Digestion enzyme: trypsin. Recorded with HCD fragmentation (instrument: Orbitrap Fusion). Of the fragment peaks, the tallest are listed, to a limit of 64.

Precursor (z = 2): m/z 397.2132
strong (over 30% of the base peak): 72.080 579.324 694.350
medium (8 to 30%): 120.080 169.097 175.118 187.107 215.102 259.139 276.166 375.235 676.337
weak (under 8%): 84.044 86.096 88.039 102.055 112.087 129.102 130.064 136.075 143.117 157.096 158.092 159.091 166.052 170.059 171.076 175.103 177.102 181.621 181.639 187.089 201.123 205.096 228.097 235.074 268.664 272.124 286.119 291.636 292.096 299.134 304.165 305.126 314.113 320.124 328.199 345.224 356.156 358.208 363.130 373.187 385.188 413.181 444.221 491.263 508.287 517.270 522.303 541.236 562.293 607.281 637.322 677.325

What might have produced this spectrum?
1) VDGFVTR - 99%

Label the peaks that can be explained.
175.12 (y(1)) | 276.17 (y(2)) | 375.24 (y(3)) | 522.30 (y(4)) | 579.32 (y(5)) | 694.35 (y(6)) | 215.10 (b(2)) | 272.12 (b(3)) | 158.09 (y(1)-NH3) | 259.14 (y(2)-NH3) | 358.21 (y(3)-NH3) | 562.29 (y(5)-NH3) | 676.34 (y(6)-H2O) | 677.33 (y(6)-NH3) | 187.11 (a(2)) | 177.10 (internal GF-CO) | 201.12 (internal VT) | 205.10 (internal GF) | 304.17 (internal GFV) | 320.12 (internal DGF) | 72.08 (imm. V) | 88.04 (imm. D) | 112.09 (imm. R-NH3) | 120.08 (imm. F)

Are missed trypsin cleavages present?
No missed sites.

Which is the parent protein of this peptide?
UTP--glucose-1-phosphate uridylyltransferase 1 (UGP1, P57751), residues 377 to 383; it is shared, with other genes numbering 4.